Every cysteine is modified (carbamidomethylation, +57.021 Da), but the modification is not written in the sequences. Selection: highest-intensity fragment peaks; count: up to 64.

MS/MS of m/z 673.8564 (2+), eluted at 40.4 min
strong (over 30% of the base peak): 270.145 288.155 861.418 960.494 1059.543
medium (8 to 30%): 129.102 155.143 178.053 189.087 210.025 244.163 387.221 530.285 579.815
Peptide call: TSVVVQW[Dioxidation]DRPK
Probability correct: 85%
Alternative assignments: anything else 15%
Modifications: dioxidation on W7
Elemental formula: C59H95N17O19
Calculated monoisotopic mass: 1345.6990 Da
Explained intensity: 89%
Cleavages seen: 5 of 10
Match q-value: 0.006
Observed mass: 1345.698 Da
Order not fixed by the main ion series: T1-S2, Q6-R9, P10-K11
Identified fragments:
y2: 244.163
y6: 861.418
y7: 960.494
y8: 1059.543
y8++: 530.285
y9++: 579.815
b2: 189.087
b3: 288.155
b4: 387.221
y1-H2O: 129.102
b3-H2O: 270.145

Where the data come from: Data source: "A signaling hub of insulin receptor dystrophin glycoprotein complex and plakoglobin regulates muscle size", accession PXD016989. The sample analysed here came from Mus musculus. Recorded for this sample: extract: anion exchange (Resource Q) protein complex fraction, SDS-PAGE lane in-gel digest. Protein digestion was performed with trypsin. Recorded with HCD fragmentation (instrument: Q Exactive).